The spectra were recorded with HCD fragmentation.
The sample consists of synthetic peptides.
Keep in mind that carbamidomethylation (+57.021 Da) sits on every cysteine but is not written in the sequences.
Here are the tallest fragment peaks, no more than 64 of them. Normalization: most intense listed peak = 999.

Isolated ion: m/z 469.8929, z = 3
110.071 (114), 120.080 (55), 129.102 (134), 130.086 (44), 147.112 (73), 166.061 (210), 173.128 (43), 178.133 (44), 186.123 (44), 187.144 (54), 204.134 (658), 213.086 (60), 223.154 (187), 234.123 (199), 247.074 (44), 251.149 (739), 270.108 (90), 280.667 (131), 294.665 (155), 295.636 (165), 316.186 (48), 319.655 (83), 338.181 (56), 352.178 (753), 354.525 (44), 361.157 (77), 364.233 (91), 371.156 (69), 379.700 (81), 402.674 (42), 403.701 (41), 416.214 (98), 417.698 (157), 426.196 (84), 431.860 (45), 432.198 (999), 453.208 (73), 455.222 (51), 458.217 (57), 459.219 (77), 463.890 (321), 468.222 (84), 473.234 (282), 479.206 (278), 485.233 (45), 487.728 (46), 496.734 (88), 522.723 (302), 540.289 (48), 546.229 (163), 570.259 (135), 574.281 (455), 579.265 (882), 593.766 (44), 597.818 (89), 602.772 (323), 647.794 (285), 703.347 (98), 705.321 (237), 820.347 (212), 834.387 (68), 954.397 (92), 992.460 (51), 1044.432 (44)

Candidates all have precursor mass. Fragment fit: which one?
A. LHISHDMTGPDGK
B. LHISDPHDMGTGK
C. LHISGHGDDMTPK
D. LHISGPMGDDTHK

Answer: A

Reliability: 0.99
Peaks accounted for: 110.071 [H immonium], 129.102 [y1-H2O+], 130.086 [y1-NH3+], 147.112 [y1+], 186.123 [y2-H2O+], 204.134 [y2+], 213.086 [PD internal], 223.154 [a2+], 247.074 [DM internal], 251.149 [b2+], 270.108 [GPD internal], 294.665 [b5++], 338.181 [HIS internal], 352.178 [b6++], 364.233 [b3+], 371.156 [TGPD internal], 416.214 [y4+], 417.698 [b7++], 432.198 [y12+++], 453.208 [ISHD internal], 455.222 [y5-H2O+], 459.219 [b8-H2O++], 463.890 [precursor-H2O+++], 468.222 [b8++], 473.234 [y5+], 479.206 [y9++], 487.728 [b9-H2O++], 496.734 [b9++], 522.723 [y10++], 570.259 [y11-H2O++], 574.281 [y6+], 579.265 [y11++], 593.766 [b11-H2O++], 602.772 [b11++], 647.794 [y12++], 703.347 [b6+], 705.321 [y7+], 820.347 [y8+], 834.387 [b7+], 992.460 [b9+], 1044.432 [y10+]